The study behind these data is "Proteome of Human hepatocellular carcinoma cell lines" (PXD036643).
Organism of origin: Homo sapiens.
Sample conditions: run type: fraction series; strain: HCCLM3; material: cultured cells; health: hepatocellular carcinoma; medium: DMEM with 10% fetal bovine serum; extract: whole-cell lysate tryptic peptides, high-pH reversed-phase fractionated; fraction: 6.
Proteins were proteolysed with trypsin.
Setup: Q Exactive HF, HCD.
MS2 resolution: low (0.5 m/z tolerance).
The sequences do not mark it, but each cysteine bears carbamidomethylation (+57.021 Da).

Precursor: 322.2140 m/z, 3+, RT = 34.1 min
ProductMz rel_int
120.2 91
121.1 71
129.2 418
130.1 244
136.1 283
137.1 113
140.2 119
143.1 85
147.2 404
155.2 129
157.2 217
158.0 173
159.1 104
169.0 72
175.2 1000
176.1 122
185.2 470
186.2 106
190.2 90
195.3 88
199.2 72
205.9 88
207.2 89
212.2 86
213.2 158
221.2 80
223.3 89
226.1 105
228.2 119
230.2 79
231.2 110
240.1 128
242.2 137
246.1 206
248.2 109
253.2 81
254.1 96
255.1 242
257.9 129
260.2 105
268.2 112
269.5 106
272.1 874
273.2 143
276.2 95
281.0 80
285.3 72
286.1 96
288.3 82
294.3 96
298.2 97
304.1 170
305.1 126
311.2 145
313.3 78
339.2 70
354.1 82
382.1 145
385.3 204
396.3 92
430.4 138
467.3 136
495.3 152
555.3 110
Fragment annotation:
175.2	y1 +R
272.1	y2 +P
385.3	y3 +I
555.3	y5 +GI
242.2	b2 +LK
313.3	b3 +A
205.9	b4^2 +P
467.3	b5 +G
285.3	a3
Putative peptide: LKAPGIIPR (confidence 99%)
Molecular formula: C45H81N13O10
Bond coverage: 7 of 8
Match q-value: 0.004
From protein: ATP synthase F(1) complex subunit alpha, mitochondrial (ATP5F1A, P25705)
Position in protein: 174-182
Species: Homo sapiens
Neutral mass: 963.620 Da